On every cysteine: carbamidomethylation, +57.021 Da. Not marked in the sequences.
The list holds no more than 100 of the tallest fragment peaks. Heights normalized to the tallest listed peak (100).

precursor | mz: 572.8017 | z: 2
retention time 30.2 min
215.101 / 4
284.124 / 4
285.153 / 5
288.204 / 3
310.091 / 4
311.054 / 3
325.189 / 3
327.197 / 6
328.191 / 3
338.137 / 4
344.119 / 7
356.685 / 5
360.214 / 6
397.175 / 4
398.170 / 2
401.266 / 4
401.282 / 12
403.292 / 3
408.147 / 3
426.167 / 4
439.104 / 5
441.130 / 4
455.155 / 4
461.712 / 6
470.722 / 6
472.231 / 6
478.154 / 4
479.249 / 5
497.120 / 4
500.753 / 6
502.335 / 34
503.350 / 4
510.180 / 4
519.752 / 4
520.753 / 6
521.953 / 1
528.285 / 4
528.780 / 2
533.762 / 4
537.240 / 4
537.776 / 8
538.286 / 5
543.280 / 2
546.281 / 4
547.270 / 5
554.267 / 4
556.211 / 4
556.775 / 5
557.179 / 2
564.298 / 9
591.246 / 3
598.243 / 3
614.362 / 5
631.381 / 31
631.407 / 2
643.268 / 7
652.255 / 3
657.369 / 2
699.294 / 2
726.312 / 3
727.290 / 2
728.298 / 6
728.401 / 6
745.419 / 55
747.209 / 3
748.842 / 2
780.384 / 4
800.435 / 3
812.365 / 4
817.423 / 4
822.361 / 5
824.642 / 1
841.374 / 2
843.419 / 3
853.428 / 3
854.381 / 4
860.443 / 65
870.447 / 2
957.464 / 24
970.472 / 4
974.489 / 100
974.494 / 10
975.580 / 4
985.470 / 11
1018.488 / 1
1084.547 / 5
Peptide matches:
#1 AVNDNETLLR	0.99
Modifications: none | Formula: C47H81N15O18 | Monoisotopic mass: 1143.5884 Da | Mass error: +0.4 ppm | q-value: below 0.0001
Peak annotations: y2 (288.20), y3 (401.28), y4 (502.34), y5 (631.38), y6 (745.42), y7 (860.44), y8 (974.49), b3 (285.15), b6 (643.27), b9 (970.47), y5-17 (614.36), y6-17 (728.40), y7-17 (843.42), y8-17 (957.46), y9-18^2 (528.29), b7-18 (726.31), b7-17 (727.29), precursor-17^2 (564.30), internal-NDN (344.12)

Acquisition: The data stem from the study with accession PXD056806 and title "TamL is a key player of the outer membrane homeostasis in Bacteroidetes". Sample: Flavobacterium johnsoniae. Sample conditions: medium: CYE medium. Digestion was done with trypsin. What were the spectra measured on? timsTOF Pro.